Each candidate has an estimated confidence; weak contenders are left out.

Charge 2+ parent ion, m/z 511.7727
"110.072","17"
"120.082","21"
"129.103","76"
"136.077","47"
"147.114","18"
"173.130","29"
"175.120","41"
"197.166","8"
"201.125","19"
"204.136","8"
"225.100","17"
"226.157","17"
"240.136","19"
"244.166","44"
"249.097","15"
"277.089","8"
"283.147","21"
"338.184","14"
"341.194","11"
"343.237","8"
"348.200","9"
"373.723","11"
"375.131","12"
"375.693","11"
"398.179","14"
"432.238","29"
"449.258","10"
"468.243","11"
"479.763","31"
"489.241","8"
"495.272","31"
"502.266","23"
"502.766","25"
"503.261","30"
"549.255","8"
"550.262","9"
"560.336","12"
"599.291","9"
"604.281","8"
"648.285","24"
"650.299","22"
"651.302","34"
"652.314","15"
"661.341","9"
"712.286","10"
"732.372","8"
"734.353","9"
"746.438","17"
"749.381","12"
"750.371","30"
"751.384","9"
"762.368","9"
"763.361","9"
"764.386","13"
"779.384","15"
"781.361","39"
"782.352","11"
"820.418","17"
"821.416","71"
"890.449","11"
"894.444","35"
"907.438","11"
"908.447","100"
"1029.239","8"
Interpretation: KIENMYPK (prob. 99%)
Modified residues: none; Chemical formula: C46H75N11O13S; Calculated mass: 1021.5267 Da; Share of listed intensity explained: 30%; Residues whose order the peaks leave open: N4-Y6
Annotated peaks: {"y1": 147.114, "y2": 244.166, "y5": 652.314, "y6": 781.361, "y7": 894.444, "b6": 779.384, "y1-H2O": 129.103, "y2-H2O": 226.157, "b4-NH3": 468.243, "b5-NH3": 599.291, "a3": 343.237, "a6": 751.384, "parent-H2O++": 502.766, "parent-NH3++": 503.261, "immonium Y": 136.077}

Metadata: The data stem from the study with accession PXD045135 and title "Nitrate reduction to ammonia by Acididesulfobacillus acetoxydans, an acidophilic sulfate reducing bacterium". The specimen is from Acididesulfobacillus acetoxydans. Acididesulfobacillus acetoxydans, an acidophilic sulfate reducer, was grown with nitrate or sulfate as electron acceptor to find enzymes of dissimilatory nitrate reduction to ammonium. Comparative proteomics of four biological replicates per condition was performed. Sample details: strain: DSM 29876; material: cells; medium: anoxic basal medium with glycerol and yeast extract; time: mid-exponential phase; treatment: nitrate as electron acceptor (20 mM nitrate). The sample was digested using trypsin. Mass spectrometer: Orbitrap Exploris 480. Fragmentation method: HCD.